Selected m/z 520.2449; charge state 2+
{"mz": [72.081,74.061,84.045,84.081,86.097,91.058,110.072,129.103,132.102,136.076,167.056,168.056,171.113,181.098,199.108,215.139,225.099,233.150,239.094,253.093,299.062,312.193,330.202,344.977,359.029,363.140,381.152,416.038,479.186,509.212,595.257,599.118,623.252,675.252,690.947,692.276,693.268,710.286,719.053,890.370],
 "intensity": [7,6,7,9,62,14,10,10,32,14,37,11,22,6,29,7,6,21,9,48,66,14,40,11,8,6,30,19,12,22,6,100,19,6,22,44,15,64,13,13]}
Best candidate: DHQQNSPTL
Match confidence: 99%
PTMs: none; Precursor mass error: +2.1 ppm; Share of listed intensity explained: 57%; Cleavages seen: 7 of 8; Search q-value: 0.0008; Source protein: Nicotinamide/nicotinic acid mononucleotide adenylyltransferase 1 (NMNAT1, Q9HAN9); Stretches of unproven order: D1-H2
What each peak is: 74.06: imm T | 84.05: imm Q-17 | 86.10: imm L/I | 110.07: imm H | 132.10: y1 | 171.11: internal PT-28 | 181.10: internal PT-18 | 199.11: internal PT | 215.14: y2-18 | 225.10: a2 | 233.15: y2 | 253.09: b2 | 312.19: y3-18 | 330.20: y3 | 363.14: b3-18 | 381.15: b3 | 509.21: b4 | 595.26: a5 | 623.25: b5 | 692.28: b6-18 | 710.29: b6 | 890.37: b8-18

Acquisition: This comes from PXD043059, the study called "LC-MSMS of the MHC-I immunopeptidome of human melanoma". The origin of the sample is Homo sapiens. Conditions of this sample: extract: MHC class I immunoprecipitated peptides. Keep in mind that nobody digested this sample with a protease before measuring it. For these measurements the instrument was orbitrap.